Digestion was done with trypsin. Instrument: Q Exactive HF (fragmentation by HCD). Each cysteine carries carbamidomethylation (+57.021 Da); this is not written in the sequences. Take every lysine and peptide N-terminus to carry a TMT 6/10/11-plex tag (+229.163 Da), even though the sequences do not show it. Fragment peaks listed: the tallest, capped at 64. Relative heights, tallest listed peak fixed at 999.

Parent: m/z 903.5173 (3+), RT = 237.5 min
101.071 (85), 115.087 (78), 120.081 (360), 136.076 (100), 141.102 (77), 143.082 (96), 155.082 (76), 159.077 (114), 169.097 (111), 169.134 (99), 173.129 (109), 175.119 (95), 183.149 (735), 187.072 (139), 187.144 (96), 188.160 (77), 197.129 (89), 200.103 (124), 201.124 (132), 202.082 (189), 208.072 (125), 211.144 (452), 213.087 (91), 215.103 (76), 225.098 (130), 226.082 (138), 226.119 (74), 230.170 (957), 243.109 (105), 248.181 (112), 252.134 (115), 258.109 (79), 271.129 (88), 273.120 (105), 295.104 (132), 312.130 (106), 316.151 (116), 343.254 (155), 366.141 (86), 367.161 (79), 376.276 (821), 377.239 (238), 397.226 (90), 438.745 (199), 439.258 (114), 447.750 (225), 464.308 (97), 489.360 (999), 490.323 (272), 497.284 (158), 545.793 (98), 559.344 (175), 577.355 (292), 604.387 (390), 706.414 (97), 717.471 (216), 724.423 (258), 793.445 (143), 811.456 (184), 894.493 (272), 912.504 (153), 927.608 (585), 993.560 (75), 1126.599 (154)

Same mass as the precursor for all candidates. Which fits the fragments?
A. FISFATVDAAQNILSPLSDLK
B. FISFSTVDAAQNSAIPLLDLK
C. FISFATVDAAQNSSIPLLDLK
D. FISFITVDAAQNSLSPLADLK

It is B, FISFSTVDAAQNSAIPLLDLK.

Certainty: 99%
Explained peaks:
* 489.360 = y2
* 230.170 = intact tag
* 376.276 = y1
* 183.149 = int. IP-CO
* 927.608 = y6
* 211.144 = int. IP
* 604.387 = y3
* 120.081 = imm. F
* 577.355 = b3
* 894.493 = b6-H2O
* 490.323 = b2
* 724.423 = b4
* 377.239 = b1
* 717.471 = y4
* 202.082 = int. NS
* 811.456 = b5
* 559.344 = b3-H2O
* 1126.599 = b8
* 912.504 = b6
* 793.445 = b5-H2O
* 187.072 = int. DA
* 201.124 = int. IS
* 200.103 = int. AQ
* 316.151 = int. TVD
* 159.077 = int. SA
* 439.258 = int. PLLD
* 173.129 = int. IS-CO
* 273.120 = int. NSA
* 243.109 = int. QN
* 464.308 = y6(2+)
* 706.414 = b4-H2O
* 143.082 = int. AA
* 101.071 = imm. Q
* 258.109 = int. DAA
* 115.087 = int. AA-CO
* 215.103 = int. VD
* 993.560 = b7-H2O